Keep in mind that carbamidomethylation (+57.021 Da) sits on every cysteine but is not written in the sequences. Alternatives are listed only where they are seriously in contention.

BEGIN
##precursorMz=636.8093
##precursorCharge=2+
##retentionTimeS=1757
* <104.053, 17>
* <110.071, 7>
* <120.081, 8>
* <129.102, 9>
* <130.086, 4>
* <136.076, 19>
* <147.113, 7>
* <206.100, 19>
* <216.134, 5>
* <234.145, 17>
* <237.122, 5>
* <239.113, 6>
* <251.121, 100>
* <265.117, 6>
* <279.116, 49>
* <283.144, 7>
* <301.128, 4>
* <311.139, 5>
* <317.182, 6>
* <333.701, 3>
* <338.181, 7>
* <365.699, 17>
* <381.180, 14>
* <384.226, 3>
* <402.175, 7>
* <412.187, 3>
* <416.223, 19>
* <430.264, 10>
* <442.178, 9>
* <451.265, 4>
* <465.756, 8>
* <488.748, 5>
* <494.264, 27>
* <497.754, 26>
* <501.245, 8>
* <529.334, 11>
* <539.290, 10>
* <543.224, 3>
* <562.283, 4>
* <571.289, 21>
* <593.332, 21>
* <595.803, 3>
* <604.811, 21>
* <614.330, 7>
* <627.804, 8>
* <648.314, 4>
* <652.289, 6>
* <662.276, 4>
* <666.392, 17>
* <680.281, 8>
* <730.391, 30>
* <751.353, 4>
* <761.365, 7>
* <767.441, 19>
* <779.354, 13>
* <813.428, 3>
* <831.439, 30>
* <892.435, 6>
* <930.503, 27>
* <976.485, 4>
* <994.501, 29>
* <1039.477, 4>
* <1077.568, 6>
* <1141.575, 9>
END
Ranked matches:
- MFYTHVLM[Oxidation]SK | confident
Formula: C58H89N13O15S2
Calculated monoisotopic mass: 1271.6043 Da
Error: -0.2 ppm
Cleavages seen: 9 of 9
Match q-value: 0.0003
Residues the ladder does not order: none
Interpreted peaks:
147.113 → y1
234.145 → y2
381.180 → y3
494.264 → y4
593.332 → y5
730.391 → y6
365.699 → y6²⁺
831.439 → y7
416.223 → y7²⁺
994.501 → y8
497.754 → y8²⁺
1141.575 → y9
571.289 → y9²⁺
279.116 → b2
442.178 → b3
543.224 → b4
680.281 → b5
779.354 → b6
892.435 → b7
1039.477 → b8
129.102 → y1-H2O
130.086 → y1-NH3
216.134 → y2-H2O
317.182 → y3-CH4SO
430.264 → y4-CH4SO
529.334 → y5-CH4SO
666.392 → y6-CH4SO
333.701 → y6-CH4SO²⁺
767.441 → y7-CH4SO
813.428 → y7-H2O
384.226 → y7-CH4SO²⁺
930.503 → y8-CH4SO
976.485 → y8-H2O
465.756 → y8-CH4SO²⁺
488.748 → y8-H2O²⁺
1077.568 → y9-CH4SO
539.290 → y9-CH4SO²⁺
562.283 → y9-H2O²⁺
662.276 → b5-H2O
251.121 → a2
652.289 → a5
751.353 → a6
604.811 → parent-CH4SO²⁺
627.804 → parent-H2O²⁺
237.122 → internal-YT-CO
239.113 → internal-TH
265.117 → internal-YT
283.144 → internal-FY-CO
311.139 → internal-FY
338.181 → internal-THV
402.175 → internal-YTH
412.187 → internal-FYT
451.265 → internal-THVL
501.245 → internal-YTHV
104.053 → immonium M
110.071 → immonium H
120.081 → immonium F
136.076 → immonium Y

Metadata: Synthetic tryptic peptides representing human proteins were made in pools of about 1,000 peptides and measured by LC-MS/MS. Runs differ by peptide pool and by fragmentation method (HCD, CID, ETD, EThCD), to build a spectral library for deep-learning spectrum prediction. Experimental condition: run type: standard; material: synthetic tryptic peptide pool. Fragmentation was carried out by HCD, with Orbitrap Fusion ETD as the instrument. The peptides are synthetic standards.